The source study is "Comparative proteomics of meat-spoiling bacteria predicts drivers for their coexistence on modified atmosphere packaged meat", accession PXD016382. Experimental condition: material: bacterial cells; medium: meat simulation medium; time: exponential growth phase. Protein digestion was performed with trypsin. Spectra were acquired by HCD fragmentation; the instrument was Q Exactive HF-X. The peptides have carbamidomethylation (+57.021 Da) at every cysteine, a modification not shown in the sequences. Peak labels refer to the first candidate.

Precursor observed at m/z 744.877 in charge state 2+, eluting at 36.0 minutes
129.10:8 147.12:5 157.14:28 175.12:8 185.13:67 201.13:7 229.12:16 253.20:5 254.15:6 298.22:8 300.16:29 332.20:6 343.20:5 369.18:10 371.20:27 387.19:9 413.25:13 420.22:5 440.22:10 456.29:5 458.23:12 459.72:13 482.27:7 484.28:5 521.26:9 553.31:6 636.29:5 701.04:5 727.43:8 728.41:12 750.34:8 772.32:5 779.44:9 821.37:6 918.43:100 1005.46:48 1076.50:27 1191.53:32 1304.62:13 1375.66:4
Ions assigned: y1 (147.12); y4 (420.22); y5 (521.26); y6 (636.29); y7 (750.34); y8 (821.37); y9 (918.43); y9++ (459.72); y10 (1005.46); y11 (1076.50); y12 (1191.53); y13 (1304.62); y14 (1375.66); b2 (185.13); b3 (298.22); b4 (413.25); b5 (484.28); y1-H2O (129.10); b6-H2O (553.31); a2 (157.14); a5 (456.29); LD-CO internal (201.13); LD internal (229.12); ALD internal (300.16); ALDA internal (371.20); LDAS internal (387.19)
Potential peptides:
- IALDASPANDTTGDK	0.99
Mods: none | Calculated mass: 1487.7104 Da | Share of listed intensity explained: 83% | Cleavages seen: 12 of 14 | Peptide ends: one end was not made by the enzyme | Order taken from the database: T12-D14